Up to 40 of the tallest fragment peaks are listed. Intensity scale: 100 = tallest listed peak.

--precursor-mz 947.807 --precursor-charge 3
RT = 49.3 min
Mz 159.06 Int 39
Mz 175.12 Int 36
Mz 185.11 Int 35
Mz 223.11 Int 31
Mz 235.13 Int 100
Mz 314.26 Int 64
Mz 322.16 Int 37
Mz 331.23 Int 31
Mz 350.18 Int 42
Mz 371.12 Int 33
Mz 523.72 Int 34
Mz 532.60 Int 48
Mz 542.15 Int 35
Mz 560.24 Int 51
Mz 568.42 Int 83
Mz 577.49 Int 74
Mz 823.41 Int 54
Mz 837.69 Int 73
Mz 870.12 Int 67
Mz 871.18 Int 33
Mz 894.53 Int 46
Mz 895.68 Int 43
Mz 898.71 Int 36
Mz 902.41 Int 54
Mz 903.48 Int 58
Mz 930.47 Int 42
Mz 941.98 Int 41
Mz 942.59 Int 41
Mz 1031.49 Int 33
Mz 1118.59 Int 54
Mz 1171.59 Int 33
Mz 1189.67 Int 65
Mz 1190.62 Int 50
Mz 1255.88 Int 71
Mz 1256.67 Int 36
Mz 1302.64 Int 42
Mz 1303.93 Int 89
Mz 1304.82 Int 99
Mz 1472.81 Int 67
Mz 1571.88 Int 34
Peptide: HPPPPSSPTTTAVVGIIASHASEEESSR - 99%
Modifications: none
Chemical formula: C121H193N35O44
Share of listed intensity explained: 50%
Backbone bonds with an ion: 14 of 27
From protein: Piwi-like protein 1 (Tb10.70.5520, Q38C22)
Residues: 709-736
Taxon: Trypanosoma brucei
Fragment matches: 175.12 [y1+] | 823.41 [y7+] | 894.53 [y8+] | 1031.49 [y9+] | 1118.59 [y10+] | 1189.67 [y11+] | 1302.64 [y12+] | 1472.81 [y14+] | 1571.88 [y15+] | 1255.88 [y25++] | 837.69 [y25+++] | 870.12 [y26+++] | 902.41 [y27+++] | 235.13 [b2+] | 898.71 [b9+] | 1171.59 [b12+] | 314.26 [b3-H2O+] | 941.98 [p-H2O+++] | 1190.62 [y11+ 13C]

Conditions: Taxonomy: Trypanosoma brucei. The sample: strain: procyclic form 29-13; material: mitochondrial extract; extract: streptavidin pulldown of biotinylated proteins; genotype: RESC8-TurboID, RESC14 RNAi. Peptides were produced with trypsin as the protease. These are HCD spectra acquired on Orbitrap Fusion Lumos. Fragments were measured at unit resolution, so match them within 0.5 m/z.